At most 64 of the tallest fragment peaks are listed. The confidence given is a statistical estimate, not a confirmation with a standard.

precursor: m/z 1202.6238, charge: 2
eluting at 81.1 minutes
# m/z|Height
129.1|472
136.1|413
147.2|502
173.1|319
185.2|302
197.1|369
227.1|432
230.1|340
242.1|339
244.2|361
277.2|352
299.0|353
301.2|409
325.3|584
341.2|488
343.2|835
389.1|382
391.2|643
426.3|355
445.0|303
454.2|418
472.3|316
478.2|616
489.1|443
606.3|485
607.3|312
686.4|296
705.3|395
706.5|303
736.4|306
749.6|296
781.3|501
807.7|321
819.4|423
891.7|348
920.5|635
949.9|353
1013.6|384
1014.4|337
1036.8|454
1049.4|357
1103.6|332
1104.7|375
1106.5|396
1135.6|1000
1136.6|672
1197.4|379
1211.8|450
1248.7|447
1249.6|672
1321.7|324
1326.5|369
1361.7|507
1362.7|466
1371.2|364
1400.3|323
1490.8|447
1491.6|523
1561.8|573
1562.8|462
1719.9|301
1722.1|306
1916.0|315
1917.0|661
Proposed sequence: ATSTQPVSAAELLSQTNVGASPFK (confidence 99%)
Mods: none; Monoisotopic mass: 2403.2282 Da; Error: +2.0 ppm; Share of listed intensity explained: 43%; Taxon: Xenopus laevis; Order not shown by the fragments: A1-T2, S3-Q5, P6-V7, S8-A9, S14-Q15, G19-A20, P22-F23
Annotation: y11 (1135.6); b4-18 (343.2); y11 13C (1136.6); y3 (391.2); y9 (920.5); y4 (478.2); y15 (1561.8); y13 (1361.7); y1 (147.2); y15(2+) (781.3); y6 (606.3); y1-18 (129.1); y13 13C (1362.7); y15 13C (1562.8); y12 (1248.7); y14 (1490.8); b5 (489.1); y8 (819.4); y7 (705.3); b3-18 (242.1); b2 (173.1); y19 (1916.0); y17 (1719.9)

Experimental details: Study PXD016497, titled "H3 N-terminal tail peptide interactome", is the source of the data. Sample organism: Xenopus laevis. Experimental condition: material: egg extract; extract: biotinylated H3.3 N-terminal tail peptide pull-down, streptavidin beads. Enzyme: trypsin. Recorded with HCD fragmentation (instrument: Orbitrap Fusion). Fragment tolerance: 0.5 m/z.